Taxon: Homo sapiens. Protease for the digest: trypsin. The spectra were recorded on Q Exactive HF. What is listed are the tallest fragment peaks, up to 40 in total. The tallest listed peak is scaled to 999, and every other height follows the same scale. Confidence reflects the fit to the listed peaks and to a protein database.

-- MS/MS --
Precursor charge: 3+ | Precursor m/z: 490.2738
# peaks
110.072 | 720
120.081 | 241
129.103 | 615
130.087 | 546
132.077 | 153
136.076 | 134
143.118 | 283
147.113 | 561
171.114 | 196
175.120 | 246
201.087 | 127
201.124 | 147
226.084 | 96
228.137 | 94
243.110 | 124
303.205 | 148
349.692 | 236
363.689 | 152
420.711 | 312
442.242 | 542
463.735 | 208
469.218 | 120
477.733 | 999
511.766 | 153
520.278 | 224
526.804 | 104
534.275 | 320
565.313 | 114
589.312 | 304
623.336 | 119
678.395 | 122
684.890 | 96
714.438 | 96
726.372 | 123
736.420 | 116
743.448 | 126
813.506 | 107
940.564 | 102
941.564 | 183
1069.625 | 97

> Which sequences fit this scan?
ARVDFHNNLVGVK
Confidence: 99%

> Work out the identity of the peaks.
b8(2+) = 477.733, imm(H) = 110.072, y1-18 = 129.103, y1 = 147.113, y1-17 = 130.087, b4 = 442.242, b9(2+) = 534.275, b7(2+) = 420.711, b5 = 589.312, imm(F) = 120.081, b6(2+) = 363.689, y3 = 303.205, y7 = 743.448, b6 = 726.372, b8-17(2+) = 469.218, internal NL = 228.137

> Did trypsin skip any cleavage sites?
1, namely after R2.

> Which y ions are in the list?
y1, y3 and y7.

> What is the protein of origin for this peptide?
Protein Wnt-9a (WNT9A, O14904), residues 193 to 205.